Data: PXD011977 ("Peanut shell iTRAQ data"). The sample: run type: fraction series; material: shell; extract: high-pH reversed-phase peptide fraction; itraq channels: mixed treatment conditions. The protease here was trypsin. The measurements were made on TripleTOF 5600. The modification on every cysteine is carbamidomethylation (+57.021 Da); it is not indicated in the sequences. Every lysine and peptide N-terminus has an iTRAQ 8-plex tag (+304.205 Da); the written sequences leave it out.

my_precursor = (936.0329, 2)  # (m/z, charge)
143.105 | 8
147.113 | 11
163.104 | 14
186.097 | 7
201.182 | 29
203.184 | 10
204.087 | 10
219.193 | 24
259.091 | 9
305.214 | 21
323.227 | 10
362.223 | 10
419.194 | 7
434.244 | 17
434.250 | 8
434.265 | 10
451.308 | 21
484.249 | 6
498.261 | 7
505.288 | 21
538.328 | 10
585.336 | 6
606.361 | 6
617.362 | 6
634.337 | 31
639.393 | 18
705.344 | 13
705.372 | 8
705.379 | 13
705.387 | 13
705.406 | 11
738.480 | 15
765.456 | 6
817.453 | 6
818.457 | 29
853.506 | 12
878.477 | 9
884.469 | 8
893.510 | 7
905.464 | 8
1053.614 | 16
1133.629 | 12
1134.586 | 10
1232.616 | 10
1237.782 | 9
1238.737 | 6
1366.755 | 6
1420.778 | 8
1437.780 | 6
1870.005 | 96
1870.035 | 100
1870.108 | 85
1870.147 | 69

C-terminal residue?
Lysine, i.e. K.

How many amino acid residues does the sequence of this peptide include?
Number of residues: 12.

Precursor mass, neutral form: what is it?
Applying (m/z − 1.00728) × 2 yields 1870.051 Da.

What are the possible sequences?
EAEAISLDVTSK (confidence 99%)

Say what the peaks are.
  639.39 y3
  738.48 y4
  853.51 y5
  1053.61 y7
  1366.76 y10
  434.25 b1
  505.29 b2
  634.34 b3
  705.37 b4
  818.46 b5
  1420.78 y11-NH3
  305.21 cleaved tag

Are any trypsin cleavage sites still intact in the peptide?
Zero.

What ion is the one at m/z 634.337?
mz=634.337; ion=b3; description=the first 3 residues (EAE), charge 1+